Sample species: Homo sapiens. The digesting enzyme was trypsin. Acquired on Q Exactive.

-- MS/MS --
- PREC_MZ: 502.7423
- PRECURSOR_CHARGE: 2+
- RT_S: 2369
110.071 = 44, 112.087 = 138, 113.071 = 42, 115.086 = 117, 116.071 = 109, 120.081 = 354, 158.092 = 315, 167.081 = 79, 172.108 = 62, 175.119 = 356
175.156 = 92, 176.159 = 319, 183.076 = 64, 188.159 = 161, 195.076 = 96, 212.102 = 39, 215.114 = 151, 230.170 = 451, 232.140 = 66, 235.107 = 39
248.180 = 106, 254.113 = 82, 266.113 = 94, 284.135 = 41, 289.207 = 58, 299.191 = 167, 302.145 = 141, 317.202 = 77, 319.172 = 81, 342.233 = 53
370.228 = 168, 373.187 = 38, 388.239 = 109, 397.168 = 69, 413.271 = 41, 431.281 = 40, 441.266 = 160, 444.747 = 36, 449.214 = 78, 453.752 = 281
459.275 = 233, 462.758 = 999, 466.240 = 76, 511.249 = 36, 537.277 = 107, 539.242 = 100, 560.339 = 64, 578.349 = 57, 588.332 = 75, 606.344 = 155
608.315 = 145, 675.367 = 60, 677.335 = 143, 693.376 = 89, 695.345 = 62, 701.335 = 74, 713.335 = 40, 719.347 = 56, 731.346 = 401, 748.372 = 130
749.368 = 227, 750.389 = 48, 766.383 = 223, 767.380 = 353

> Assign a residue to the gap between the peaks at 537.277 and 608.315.
That is a gap of 71.038, so it matches alanine (A) (residue mass 71.037).

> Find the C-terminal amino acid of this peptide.
Arginine, symbol R.

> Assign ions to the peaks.
y1 +R (175.119), y2 +G (232.140), y3 +S (319.172), y4 +F (466.240), y5 +A (537.277), y6 +A (608.315), b1 +[TMT6plex]-S[Phospho] (397.168), b3 +AA (539.242), y1-NH3 (158.092), y2-NH3 (215.114), y3-NH3 (302.145), y4-NH3 (449.214), b2-H3PO4 (370.228), b3-H3PO4 (441.266), b4-H3PO4 (588.332), b5-H3PO4 (675.367), a3 (511.249), parent-H3PO4^2+ (453.752), Imm-R-NH3 (112.087), Imm-F (120.081), tag ion (230.170)

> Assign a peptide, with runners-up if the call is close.
[TMT6plex]-S[Phospho]AAFSGR
Posterior probability: 99%